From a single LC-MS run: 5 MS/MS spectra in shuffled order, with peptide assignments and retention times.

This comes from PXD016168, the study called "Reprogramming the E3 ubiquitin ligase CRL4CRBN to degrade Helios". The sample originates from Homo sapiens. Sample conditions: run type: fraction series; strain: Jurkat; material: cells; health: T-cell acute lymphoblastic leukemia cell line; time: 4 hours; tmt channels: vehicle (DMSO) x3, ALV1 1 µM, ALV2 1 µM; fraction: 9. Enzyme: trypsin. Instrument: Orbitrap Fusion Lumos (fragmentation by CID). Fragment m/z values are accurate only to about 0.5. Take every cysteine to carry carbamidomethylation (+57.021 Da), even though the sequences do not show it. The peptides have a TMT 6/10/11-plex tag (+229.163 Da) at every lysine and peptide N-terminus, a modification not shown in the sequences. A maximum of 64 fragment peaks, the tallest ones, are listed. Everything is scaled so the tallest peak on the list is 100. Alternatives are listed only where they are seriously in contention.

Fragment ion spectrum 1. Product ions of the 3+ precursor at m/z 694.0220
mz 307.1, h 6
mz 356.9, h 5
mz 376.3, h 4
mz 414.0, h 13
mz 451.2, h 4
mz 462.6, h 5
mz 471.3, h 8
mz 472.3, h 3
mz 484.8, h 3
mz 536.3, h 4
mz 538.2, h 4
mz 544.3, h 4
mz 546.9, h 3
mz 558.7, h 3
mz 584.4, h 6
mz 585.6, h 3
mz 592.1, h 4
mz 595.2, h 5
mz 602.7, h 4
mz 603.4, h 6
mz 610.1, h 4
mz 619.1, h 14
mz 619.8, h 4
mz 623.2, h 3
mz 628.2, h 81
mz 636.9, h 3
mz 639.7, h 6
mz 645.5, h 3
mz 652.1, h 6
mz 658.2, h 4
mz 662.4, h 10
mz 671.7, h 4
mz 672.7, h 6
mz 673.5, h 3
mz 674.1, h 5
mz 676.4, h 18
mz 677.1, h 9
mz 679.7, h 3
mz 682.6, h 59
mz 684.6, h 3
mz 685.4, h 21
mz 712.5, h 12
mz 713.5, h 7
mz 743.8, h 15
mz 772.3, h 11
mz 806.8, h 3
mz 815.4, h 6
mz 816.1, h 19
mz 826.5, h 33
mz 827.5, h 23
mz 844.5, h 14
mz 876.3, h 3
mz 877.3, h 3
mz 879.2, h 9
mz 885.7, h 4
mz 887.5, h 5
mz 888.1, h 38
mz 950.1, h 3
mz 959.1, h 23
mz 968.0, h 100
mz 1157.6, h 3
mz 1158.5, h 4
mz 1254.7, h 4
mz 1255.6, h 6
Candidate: LQLQNPPAIHGSGSGSCQ
Match confidence: confident, 99%
Peaks accounted for:
mz 307.1, h 6, id y2
mz 356.9, h 5, id unassigned
mz 376.3, h 4, id unassigned
mz 414.0, h 13, id b5^2
mz 451.2, h 4, id y4
mz 462.6, h 5, id unassigned
mz 471.3, h 8, id b2
mz 472.3, h 3, id b2 isotope
mz 484.8, h 3, id unassigned
mz 536.3, h 4, id unassigned
mz 538.2, h 4, id y5
mz 544.3, h 4, id unassigned
mz 546.9, h 3, id unassigned
mz 558.7, h 3, id unassigned
mz 584.4, h 6, id b3
mz 585.6, h 3, id unassigned
mz 592.1, h 4, id unassigned
mz 595.2, h 5, id y6
mz 602.7, h 4, id unassigned
mz 603.4, h 6, id unassigned
mz 610.1, h 4, id unassigned
mz 619.1, h 14, id unassigned
mz 619.8, h 4, id unassigned
mz 623.2, h 3, id unassigned
mz 628.2, h 81, id y13^2
mz 636.9, h 3, id unassigned
mz 639.7, h 6, id unassigned
mz 645.5, h 3, id unassigned
mz 652.1, h 6, id unassigned
mz 658.2, h 4, id unassigned
mz 662.4, h 10, id b10-H2O^2
mz 671.7, h 4, id unassigned
mz 672.7, h 6, id unassigned
mz 673.5, h 3, id unassigned
mz 674.1, h 5, id unassigned
mz 676.4, h 18, id unassigned
mz 677.1, h 9, id unassigned
mz 679.7, h 3, id unassigned
mz 682.6, h 59, id unassigned
mz 684.6, h 3, id unassigned
mz 685.4, h 21, id unassigned
mz 712.5, h 12, id b4
mz 713.5, h 7, id b4 isotope
mz 743.8, h 15, id b12^2
mz 772.3, h 11, id b13^2
mz 806.8, h 3, id unassigned
mz 815.4, h 6, id b14^2
mz 816.1, h 19, id unassigned
mz 826.5, h 33, id b5
mz 827.5, h 23, id b5 isotope
mz 844.5, h 14, id unassigned
mz 876.3, h 3, id y9
mz 877.3, h 3, id unassigned
mz 879.2, h 9, id unassigned
mz 885.7, h 4, id unassigned
mz 887.5, h 5, id b16^2
mz 888.1, h 38, id unassigned
mz 950.1, h 3, id unassigned
mz 959.1, h 23, id unassigned
mz 968.0, h 100, id unassigned
mz 1157.6, h 3, id y12
mz 1158.5, h 4, id unassigned
mz 1254.7, h 4, id y13
mz 1255.6, h 6, id unassigned
Retention time: 62.5 min

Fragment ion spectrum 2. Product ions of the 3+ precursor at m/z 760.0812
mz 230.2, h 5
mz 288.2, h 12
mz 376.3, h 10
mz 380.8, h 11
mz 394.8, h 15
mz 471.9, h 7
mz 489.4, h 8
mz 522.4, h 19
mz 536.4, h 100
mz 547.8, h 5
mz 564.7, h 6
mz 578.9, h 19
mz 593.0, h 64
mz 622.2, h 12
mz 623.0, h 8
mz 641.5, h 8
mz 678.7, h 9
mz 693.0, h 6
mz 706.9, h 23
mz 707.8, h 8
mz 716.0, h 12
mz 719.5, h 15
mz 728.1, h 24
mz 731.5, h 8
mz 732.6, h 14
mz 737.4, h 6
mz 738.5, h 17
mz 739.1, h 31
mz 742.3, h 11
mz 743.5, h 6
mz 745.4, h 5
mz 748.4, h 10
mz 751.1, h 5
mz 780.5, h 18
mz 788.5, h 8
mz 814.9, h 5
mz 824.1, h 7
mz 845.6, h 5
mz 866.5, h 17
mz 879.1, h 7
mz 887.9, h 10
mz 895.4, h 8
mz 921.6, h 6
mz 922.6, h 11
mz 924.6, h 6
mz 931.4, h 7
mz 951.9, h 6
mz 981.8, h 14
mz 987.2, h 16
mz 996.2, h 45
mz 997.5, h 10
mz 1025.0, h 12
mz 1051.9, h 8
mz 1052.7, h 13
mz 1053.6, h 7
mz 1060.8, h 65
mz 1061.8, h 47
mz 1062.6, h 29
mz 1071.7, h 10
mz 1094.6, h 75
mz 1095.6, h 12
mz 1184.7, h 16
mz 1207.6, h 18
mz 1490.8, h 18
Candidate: SNKPGELPMFSQSELR
Match confidence: confident, 99%
Peaks accounted for:
mz 230.2, h 5, id unassigned
mz 288.2, h 12, id y2
mz 376.3, h 10, id unassigned
mz 380.8, h 11, id unassigned
mz 394.8, h 15, id b3^2
mz 471.9, h 7, id b5^2
mz 489.4, h 8, id unassigned
mz 522.4, h 19, id unassigned
mz 536.4, h 100, id b6^2
mz 547.8, h 5, id y9^2
mz 564.7, h 6, id unassigned
mz 578.9, h 19, id unassigned
mz 593.0, h 64, id b7^2
mz 622.2, h 12, id unassigned
mz 623.0, h 8, id unassigned
mz 641.5, h 8, id b8^2
mz 678.7, h 9, id unassigned
mz 693.0, h 6, id unassigned
mz 706.9, h 23, id b9^2
mz 707.8, h 8, id unassigned
mz 716.0, h 12, id unassigned
mz 719.5, h 15, id y6
mz 728.1, h 24, id unassigned
mz 731.5, h 8, id unassigned
mz 732.6, h 14, id unassigned
mz 737.4, h 6, id unassigned
mz 738.5, h 17, id unassigned
mz 739.1, h 31, id unassigned
mz 742.3, h 11, id unassigned
mz 743.5, h 6, id unassigned
mz 745.4, h 5, id unassigned
mz 748.4, h 10, id unassigned
mz 751.1, h 5, id unassigned
mz 780.5, h 18, id b10^2
mz 788.5, h 8, id b3
mz 814.9, h 5, id b11-H2O^2
mz 824.1, h 7, id b11^2
mz 845.6, h 5, id unassigned
mz 866.5, h 17, id y7
mz 879.1, h 7, id b12-H2O^2
mz 887.9, h 10, id b12^2
mz 895.4, h 8, id unassigned
mz 921.6, h 6, id unassigned
mz 922.6, h 11, id b13-H2O^2
mz 924.6, h 6, id unassigned
mz 931.4, h 7, id b13^2
mz 951.9, h 6, id unassigned
mz 981.8, h 14, id y15^2
mz 987.2, h 16, id b14-H2O^2
mz 996.2, h 45, id b14^2
mz 997.5, h 10, id y8
mz 1025.0, h 12, id unassigned
mz 1051.9, h 8, id unassigned
mz 1052.7, h 13, id b15^2
mz 1053.6, h 7, id unassigned
mz 1060.8, h 65, id unassigned
mz 1061.8, h 47, id unassigned
mz 1062.6, h 29, id unassigned
mz 1071.7, h 10, id b6
mz 1094.6, h 75, id y9
mz 1095.6, h 12, id y9 isotope
mz 1184.7, h 16, id b7
mz 1207.6, h 18, id y10
mz 1490.8, h 18, id y13
Retention time: 100.9 min

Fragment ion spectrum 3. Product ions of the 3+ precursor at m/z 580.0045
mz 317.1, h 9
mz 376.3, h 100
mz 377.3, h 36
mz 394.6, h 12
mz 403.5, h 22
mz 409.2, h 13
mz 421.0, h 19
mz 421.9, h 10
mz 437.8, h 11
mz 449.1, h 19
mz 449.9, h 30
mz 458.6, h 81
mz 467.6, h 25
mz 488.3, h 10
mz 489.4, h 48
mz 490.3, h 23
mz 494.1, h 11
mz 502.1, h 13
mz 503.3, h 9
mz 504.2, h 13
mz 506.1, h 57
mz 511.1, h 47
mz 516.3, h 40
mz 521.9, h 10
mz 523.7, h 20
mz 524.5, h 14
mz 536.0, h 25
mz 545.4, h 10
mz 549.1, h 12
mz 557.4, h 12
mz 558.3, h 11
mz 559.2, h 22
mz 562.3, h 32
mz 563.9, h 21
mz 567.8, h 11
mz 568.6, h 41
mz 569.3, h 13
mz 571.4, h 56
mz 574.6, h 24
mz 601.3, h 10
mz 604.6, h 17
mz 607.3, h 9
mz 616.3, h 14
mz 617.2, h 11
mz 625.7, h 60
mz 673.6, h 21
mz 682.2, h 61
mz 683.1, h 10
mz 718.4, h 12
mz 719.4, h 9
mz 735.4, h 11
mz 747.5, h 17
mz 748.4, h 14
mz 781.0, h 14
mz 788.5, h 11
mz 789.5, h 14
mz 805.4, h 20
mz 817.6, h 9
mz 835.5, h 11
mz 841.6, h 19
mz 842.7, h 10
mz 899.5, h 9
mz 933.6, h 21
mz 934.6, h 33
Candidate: ALWFSVSNDLK
Match confidence: confident, 99%
Peaks accounted for:
mz 317.1, h 9, id unassigned
mz 376.3, h 100, id y1
mz 377.3, h 36, id y1 isotope
mz 394.6, h 12, id unassigned
mz 403.5, h 22, id y5^2
mz 409.2, h 13, id unassigned
mz 421.0, h 19, id unassigned
mz 421.9, h 10, id unassigned
mz 437.8, h 11, id unassigned
mz 449.1, h 19, id unassigned
mz 449.9, h 30, id unassigned
mz 458.6, h 81, id b6-H2O^2
mz 467.6, h 25, id b6^2
mz 488.3, h 10, id unassigned
mz 489.4, h 48, id y2
mz 490.3, h 23, id unassigned
mz 494.1, h 11, id unassigned
mz 502.1, h 13, id unassigned
mz 503.3, h 9, id unassigned
mz 504.2, h 13, id unassigned
mz 506.1, h 57, id unassigned
mz 511.1, h 47, id b7^2
mz 516.3, h 40, id unassigned
mz 521.9, h 10, id unassigned
mz 523.7, h 20, id unassigned
mz 524.5, h 14, id unassigned
mz 536.0, h 25, id unassigned
mz 545.4, h 10, id unassigned
mz 549.1, h 12, id unassigned
mz 557.4, h 12, id unassigned
mz 558.3, h 11, id unassigned
mz 559.2, h 22, id unassigned
mz 562.3, h 32, id unassigned
mz 563.9, h 21, id unassigned
mz 567.8, h 11, id b8^2
mz 568.6, h 41, id unassigned
mz 569.3, h 13, id unassigned
mz 571.4, h 56, id unassigned
mz 574.6, h 24, id unassigned
mz 601.3, h 10, id unassigned
mz 604.6, h 17, id y3
mz 607.3, h 9, id unassigned
mz 616.3, h 14, id unassigned
mz 617.2, h 11, id unassigned
mz 625.7, h 60, id b9^2
mz 673.6, h 21, id unassigned
mz 682.2, h 61, id b10^2
mz 683.1, h 10, id unassigned
mz 718.4, h 12, id y4
mz 719.4, h 9, id unassigned
mz 735.4, h 11, id unassigned
mz 747.5, h 17, id b4
mz 748.4, h 14, id unassigned
mz 781.0, h 14, id unassigned
mz 788.5, h 11, id unassigned
mz 789.5, h 14, id unassigned
mz 805.4, h 20, id y5
mz 817.6, h 9, id unassigned
mz 835.5, h 11, id unassigned
mz 841.6, h 19, id unassigned
mz 842.7, h 10, id unassigned
mz 899.5, h 9, id unassigned
mz 933.6, h 21, id b6
mz 934.6, h 33, id unassigned
Retention time: 186.1 min

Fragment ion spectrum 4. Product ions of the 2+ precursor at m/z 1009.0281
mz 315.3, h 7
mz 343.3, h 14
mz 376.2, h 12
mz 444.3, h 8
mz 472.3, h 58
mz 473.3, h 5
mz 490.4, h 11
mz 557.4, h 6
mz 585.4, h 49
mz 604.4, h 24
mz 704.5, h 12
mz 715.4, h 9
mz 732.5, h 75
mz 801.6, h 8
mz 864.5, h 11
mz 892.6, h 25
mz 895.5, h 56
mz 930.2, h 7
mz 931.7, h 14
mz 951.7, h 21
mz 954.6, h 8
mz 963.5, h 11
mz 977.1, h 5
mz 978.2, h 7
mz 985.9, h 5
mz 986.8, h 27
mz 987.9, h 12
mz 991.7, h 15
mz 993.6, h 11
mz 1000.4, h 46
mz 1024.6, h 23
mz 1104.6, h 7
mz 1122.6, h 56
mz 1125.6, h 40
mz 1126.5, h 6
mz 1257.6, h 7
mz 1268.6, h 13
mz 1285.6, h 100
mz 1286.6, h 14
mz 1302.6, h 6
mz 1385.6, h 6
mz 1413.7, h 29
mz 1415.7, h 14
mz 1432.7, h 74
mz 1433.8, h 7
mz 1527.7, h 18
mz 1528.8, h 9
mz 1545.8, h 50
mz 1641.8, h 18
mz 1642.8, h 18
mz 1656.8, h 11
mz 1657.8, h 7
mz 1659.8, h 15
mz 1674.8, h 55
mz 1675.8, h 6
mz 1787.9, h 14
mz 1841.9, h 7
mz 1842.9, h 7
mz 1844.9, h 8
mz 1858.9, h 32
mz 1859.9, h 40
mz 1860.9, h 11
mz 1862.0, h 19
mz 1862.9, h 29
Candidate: IELFCTEYQNNK
Match confidence: confident, 99%
Peaks accounted for:
mz 315.3, h 7, id a1
mz 343.3, h 14, id b1
mz 376.2, h 12, id y1
mz 444.3, h 8, id a2
mz 472.3, h 58, id b2
mz 473.3, h 5, id unassigned
mz 490.4, h 11, id y2
mz 557.4, h 6, id a3
mz 585.4, h 49, id b3
mz 604.4, h 24, id y3
mz 704.5, h 12, id a4
mz 715.4, h 9, id y4-NH3 or b4-NH3
mz 732.5, h 75, id y4 or b4
mz 801.6, h 8, id unassigned
mz 864.5, h 11, id a5
mz 892.6, h 25, id b5
mz 895.5, h 56, id y5
mz 930.2, h 7, id unassigned
mz 931.7, h 14, id unassigned
mz 951.7, h 21, id unassigned
mz 954.6, h 8, id unassigned
mz 963.5, h 11, id unassigned
mz 977.1, h 5, id unassigned
mz 978.2, h 7, id unassigned
mz 985.9, h 5, id unassigned
mz 986.8, h 27, id unassigned
mz 987.9, h 12, id unassigned
mz 991.7, h 15, id unassigned
mz 993.6, h 11, id b6
mz 1000.4, h 46, id p-H2O^2
mz 1024.6, h 23, id y6
mz 1104.6, h 7, id b7-H2O
mz 1122.6, h 56, id b7
mz 1125.6, h 40, id y7
mz 1126.5, h 6, id y7 isotope
mz 1257.6, h 7, id a8
mz 1268.6, h 13, id y8-NH3
mz 1285.6, h 100, id y8
mz 1286.6, h 14, id y8 isotope
mz 1302.6, h 6, id unassigned
mz 1385.6, h 6, id unassigned
mz 1413.7, h 29, id b9
mz 1415.7, h 14, id y9-NH3
mz 1432.7, h 74, id y9
mz 1433.8, h 7, id y9 isotope
mz 1527.7, h 18, id b10
mz 1528.8, h 9, id unassigned
mz 1545.8, h 50, id y10
mz 1641.8, h 18, id b11
mz 1642.8, h 18, id b11 isotope
mz 1656.8, h 11, id y11-H2O
mz 1657.8, h 7, id unassigned
mz 1659.8, h 15, id unassigned
mz 1674.8, h 55, id y11
mz 1675.8, h 6, id y11 isotope
mz 1787.9, h 14, id unassigned
mz 1841.9, h 7, id unassigned
mz 1842.9, h 7, id unassigned
mz 1844.9, h 8, id unassigned
mz 1858.9, h 32, id unassigned
mz 1859.9, h 40, id unassigned
mz 1860.9, h 11, id unassigned
mz 1862.0, h 19, id unassigned
mz 1862.9, h 29, id unassigned
Retention time: 131.3 min

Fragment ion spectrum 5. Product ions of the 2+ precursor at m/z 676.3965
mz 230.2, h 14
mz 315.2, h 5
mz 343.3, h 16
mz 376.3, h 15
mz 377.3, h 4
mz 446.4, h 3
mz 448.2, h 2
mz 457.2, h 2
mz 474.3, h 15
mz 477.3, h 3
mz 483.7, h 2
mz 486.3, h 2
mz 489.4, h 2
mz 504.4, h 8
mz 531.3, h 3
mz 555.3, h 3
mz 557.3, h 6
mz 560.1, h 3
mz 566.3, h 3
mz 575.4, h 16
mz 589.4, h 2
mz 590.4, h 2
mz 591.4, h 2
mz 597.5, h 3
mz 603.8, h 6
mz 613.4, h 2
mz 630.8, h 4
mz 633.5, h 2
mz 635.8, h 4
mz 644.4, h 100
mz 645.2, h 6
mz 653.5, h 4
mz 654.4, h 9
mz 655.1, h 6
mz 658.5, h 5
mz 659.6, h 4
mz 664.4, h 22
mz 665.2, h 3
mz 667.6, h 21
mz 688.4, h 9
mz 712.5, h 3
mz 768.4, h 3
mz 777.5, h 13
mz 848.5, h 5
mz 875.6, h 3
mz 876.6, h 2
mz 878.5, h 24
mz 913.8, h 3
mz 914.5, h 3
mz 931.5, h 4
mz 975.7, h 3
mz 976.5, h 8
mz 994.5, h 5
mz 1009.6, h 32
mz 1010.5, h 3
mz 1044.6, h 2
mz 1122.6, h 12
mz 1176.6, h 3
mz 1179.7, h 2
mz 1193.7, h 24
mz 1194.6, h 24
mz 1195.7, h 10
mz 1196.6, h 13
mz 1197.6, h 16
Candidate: LMTICQK
Match confidence: confident, 99%
Peaks accounted for:
mz 230.2, h 14, id unassigned
mz 315.2, h 5, id a1
mz 343.3, h 16, id b1
mz 376.3, h 15, id y1
mz 377.3, h 4, id y1 isotope
mz 446.4, h 3, id a2
mz 448.2, h 2, id unassigned
mz 457.2, h 2, id unassigned
mz 474.3, h 15, id b2
mz 477.3, h 3, id unassigned
mz 483.7, h 2, id unassigned
mz 486.3, h 2, id y2-H2O
mz 489.4, h 2, id unassigned
mz 504.4, h 8, id y2
mz 531.3, h 3, id unassigned
mz 555.3, h 3, id unassigned
mz 557.3, h 6, id b3-H2O
mz 560.1, h 3, id unassigned
mz 566.3, h 3, id unassigned
mz 575.4, h 16, id b3
mz 589.4, h 2, id unassigned
mz 590.4, h 2, id unassigned
mz 591.4, h 2, id unassigned
mz 597.5, h 3, id unassigned
mz 603.8, h 6, id unassigned
mz 613.4, h 2, id unassigned
mz 630.8, h 4, id unassigned
mz 633.5, h 2, id unassigned
mz 635.8, h 4, id unassigned
mz 644.4, h 100, id unassigned
mz 645.2, h 6, id unassigned
mz 653.5, h 4, id unassigned
mz 654.4, h 9, id unassigned
mz 655.1, h 6, id unassigned
mz 658.5, h 5, id unassigned
mz 659.6, h 4, id unassigned
mz 664.4, h 22, id y3
mz 665.2, h 3, id y3 isotope
mz 667.6, h 21, id p-H2O^2
mz 688.4, h 9, id b4
mz 712.5, h 3, id unassigned
mz 768.4, h 3, id unassigned
mz 777.5, h 13, id y4
mz 848.5, h 5, id b5
mz 875.6, h 3, id unassigned
mz 876.6, h 2, id unassigned
mz 878.5, h 24, id y5
mz 913.8, h 3, id unassigned
mz 914.5, h 3, id unassigned
mz 931.5, h 4, id unassigned
mz 975.7, h 3, id unassigned
mz 976.5, h 8, id b6
mz 994.5, h 5, id unassigned
mz 1009.6, h 32, id y6
mz 1010.5, h 3, id y6 isotope
mz 1044.6, h 2, id unassigned
mz 1122.6, h 12, id unassigned
mz 1176.6, h 3, id unassigned
mz 1179.7, h 2, id unassigned
mz 1193.7, h 24, id unassigned
mz 1194.6, h 24, id unassigned
mz 1195.7, h 10, id unassigned
mz 1196.6, h 13, id unassigned
mz 1197.6, h 16, id unassigned
Retention time: 78.8 min